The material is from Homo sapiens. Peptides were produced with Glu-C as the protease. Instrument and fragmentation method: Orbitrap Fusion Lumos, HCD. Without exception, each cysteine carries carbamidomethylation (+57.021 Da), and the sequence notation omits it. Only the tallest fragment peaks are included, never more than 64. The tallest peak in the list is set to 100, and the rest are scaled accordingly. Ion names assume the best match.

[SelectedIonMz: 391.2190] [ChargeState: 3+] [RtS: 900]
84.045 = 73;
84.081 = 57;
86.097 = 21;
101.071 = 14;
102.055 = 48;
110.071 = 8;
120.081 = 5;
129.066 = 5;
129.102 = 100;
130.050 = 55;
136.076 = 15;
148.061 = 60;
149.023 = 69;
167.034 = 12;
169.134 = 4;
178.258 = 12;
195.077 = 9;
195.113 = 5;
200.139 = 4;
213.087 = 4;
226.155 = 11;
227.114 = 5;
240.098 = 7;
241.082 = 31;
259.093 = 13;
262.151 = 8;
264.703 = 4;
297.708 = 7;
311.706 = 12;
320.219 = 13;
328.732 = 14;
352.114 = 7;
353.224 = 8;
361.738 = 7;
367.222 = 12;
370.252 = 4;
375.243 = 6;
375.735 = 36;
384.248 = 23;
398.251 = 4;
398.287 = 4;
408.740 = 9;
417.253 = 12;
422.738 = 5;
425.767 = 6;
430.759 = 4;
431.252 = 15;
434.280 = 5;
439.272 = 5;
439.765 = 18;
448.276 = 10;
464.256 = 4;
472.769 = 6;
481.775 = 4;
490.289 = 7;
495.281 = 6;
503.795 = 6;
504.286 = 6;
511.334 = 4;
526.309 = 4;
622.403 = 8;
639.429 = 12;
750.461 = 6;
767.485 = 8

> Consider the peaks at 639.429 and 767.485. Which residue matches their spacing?
Subtraction gives 128.056, which matches the residue mass of glutamine (Q) (128.059).

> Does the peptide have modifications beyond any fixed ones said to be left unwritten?
No, none to report.

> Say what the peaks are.
y1 +E at 148.061, b3 +KLR at 398.287, b5 +LQ at 639.429, b5²⁺ at 320.219, b6 +Q at 767.485, b6²⁺ at 384.248, b7²⁺ +Q at 448.276, y1-H2O at 130.050, y2-H2O at 259.093, b5-NH3 at 622.403, b5-NH3²⁺ at 311.706, b6-NH3 at 750.461, b6-H2O²⁺ at 375.243, b6-NH3²⁺ at 375.735, b7-H2O²⁺ at 439.272, b7-NH3²⁺ at 439.765, b8-H2O²⁺ at 503.795, b8-NH3²⁺ at 504.286, internal-RLQ at 398.251, internal-LRLQ at 511.334, internal-RLQQ at 526.309, imm(E-H2O) at 84.045, imm(K-NH3) at 84.081, imm(L/I) at 86.097, imm(Q) at 101.071, imm(E) at 102.055

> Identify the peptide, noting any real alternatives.
KLRLQQQEE (99%)

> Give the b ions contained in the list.
b3, b5, b6 and b7.

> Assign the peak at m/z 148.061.
Ion: y1. m/z: 148.061. Corresponds to the last residue (E), charge 1+.

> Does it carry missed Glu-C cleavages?
Cleavage was missed after E8, for a total of 1.